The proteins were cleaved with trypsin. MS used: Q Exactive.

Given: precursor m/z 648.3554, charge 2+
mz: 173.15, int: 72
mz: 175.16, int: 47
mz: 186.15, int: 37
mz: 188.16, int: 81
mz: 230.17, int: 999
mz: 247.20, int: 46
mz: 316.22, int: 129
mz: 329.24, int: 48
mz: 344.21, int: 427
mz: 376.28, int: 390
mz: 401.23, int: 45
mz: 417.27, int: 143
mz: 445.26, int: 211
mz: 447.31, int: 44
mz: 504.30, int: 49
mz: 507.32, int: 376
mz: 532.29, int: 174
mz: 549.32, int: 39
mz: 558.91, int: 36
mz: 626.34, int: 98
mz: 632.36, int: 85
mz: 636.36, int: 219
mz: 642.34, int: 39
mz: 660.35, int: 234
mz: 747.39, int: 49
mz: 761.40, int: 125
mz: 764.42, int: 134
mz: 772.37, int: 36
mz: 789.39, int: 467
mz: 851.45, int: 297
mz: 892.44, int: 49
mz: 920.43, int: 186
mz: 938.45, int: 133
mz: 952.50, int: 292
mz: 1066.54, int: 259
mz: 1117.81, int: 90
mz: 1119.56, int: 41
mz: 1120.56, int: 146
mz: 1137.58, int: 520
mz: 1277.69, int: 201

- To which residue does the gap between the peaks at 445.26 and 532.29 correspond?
  The gap equals 87.03 and corresponds to serine (S), which has a residue mass of 87.03.

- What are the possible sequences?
  (+229.16)-NTSQEMK(+229.16) 0.99

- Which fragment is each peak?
  230.17 (cleaved tag); 789.39 (b5); 344.21 (b1); 376.28 (y1); 507.32 (y2); 851.45 (y5); 952.50 (y6); 660.35 (b4); 636.36 (y3); 445.26 (b2); 920.43 (b6); 532.29 (b3); 417.27 (a2); 764.42 (y4); 316.22 (a1); 761.40 (a5); 632.36 (a4); 747.39 (y4-NH3); 504.30 (a3); 892.44 (a6); 642.34 (b4-H2O); 772.37 (b5-NH3)

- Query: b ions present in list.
  b1, b2, b3, b4, b5 and b6.

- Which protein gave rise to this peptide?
  Methionine transporter MetT (metT, A0A133PW24), residues 452 to 458; number of other genes with the same peptide: 7.